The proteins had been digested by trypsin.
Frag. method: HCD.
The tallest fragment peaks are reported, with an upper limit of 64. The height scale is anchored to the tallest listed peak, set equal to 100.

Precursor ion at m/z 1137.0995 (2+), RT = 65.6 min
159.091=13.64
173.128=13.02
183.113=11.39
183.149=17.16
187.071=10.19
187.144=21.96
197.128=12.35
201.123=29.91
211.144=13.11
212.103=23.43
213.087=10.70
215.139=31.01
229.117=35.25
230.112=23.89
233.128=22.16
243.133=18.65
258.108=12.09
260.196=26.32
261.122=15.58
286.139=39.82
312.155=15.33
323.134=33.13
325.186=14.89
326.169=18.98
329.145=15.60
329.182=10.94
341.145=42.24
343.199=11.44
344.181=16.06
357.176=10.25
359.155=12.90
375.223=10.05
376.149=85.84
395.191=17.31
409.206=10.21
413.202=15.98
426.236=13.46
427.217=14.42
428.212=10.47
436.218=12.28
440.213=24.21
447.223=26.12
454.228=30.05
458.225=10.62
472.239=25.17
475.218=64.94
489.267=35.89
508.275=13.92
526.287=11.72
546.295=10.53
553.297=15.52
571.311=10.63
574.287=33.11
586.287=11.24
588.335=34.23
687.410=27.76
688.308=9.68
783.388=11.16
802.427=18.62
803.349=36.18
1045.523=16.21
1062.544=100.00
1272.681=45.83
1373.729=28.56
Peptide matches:
1. VEGATLETVTPIPYDVVNDLK (0.99)
Elemental formula: C102H165N23O35
Precursor error: +0.3 ppm
Explained intensity: 61%
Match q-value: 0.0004
Measured neutral mass: 2272.184 Da
Explained peaks: 201.123 is a_2 | 212.103 is internal GAT-H2O | 229.117 is b_2 | 230.112 is internal GAT | 258.108 is internal EGA | 260.196 is y_2 | 286.139 is b_3 | 326.169 is internal TLE-H2O | 329.145 is internal VND | 329.182 is a_4 | 343.199 is internal GATL | 344.181 is internal TLE | 357.176 is b_4 | 359.155 is internal EGAT | 375.223 is y_3 | 376.149 is internal PYD | 428.212 is internal DVVN | 440.213 is b_5-H2O | 458.225 is b_5 | 472.239 is y_4-NH3 | 475.218 is internal PYDV | 489.267 is y_4 | 553.297 is b_6-H2O | 571.311 is b_6 | 574.287 is internal PYDVV | 586.287 is internal PIPYD | 588.335 is y_5 | 783.388 is b_8-H2O | 802.427 is y_7 | 1045.523 is y_9-NH3 | 1062.544 is y_9 | 1272.681 is y_11 | 1373.729 is y_12